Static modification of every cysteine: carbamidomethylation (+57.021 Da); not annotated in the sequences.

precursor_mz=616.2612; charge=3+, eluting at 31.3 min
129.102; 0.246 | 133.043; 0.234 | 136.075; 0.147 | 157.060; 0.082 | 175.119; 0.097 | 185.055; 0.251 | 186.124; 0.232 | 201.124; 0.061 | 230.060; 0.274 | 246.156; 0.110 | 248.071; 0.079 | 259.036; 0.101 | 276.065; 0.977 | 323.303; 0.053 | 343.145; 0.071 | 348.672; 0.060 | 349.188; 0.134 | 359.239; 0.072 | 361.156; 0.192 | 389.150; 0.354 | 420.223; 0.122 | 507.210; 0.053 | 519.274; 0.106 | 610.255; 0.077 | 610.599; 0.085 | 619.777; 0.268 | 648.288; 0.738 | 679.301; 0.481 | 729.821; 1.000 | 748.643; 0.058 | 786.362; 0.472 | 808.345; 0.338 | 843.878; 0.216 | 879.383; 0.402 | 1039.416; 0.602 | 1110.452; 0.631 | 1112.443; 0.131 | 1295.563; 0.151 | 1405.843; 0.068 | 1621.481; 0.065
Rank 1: CDIYGKACAECCLAR
Match probability: 0.99
Other possibilities: -
Mods: only the fixed ones; Molecular formula: C73H119N23O25S4; Monoisotopic mass: 1845.7630 Da; Error: -0.7 ppm; Protein: Semaphorin-3A (SEMA3A, Q14563)
Fragment annotation:
* 175.12 = y1
* 246.16 = y2
* 359.24 = y3
* 519.27 = y4
* 679.30 = y5
* 808.35 = y6
* 879.38 = y7
* 1110.45 = y9
* 619.78 = y10++
* 1295.56 = y11
* 648.29 = y11++
* 729.82 = y12++
* 786.36 = y13++
* 843.88 = y14++
* 276.07 = b2
* 389.15 = b3
* 133.04 = a1
* 248.07 = a2
* 361.16 = a3
* 610.26 = parent-H2O+++
* 186.12 = internal GK
* 349.19 = internal YGK
* 420.22 = internal YGKA
* 136.08 = imm Y

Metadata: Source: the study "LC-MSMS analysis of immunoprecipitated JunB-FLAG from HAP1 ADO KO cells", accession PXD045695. Source species: Homo sapiens. Conditions of this sample: strain: HAP1; material: cells; genotype: ADO knockout, transfected with JUNB-FLAG plasmid; health: chronic myelogenous leukemia derived cell line; treatment: non-targeting control siRNA; dose: 25 nM siRNA; medium: IMDM; extract: JUNB-FLAG immunoprecipitation (Flag-Trap), Arg-C digest. Instrument: Orbitrap Eclipse, HCD.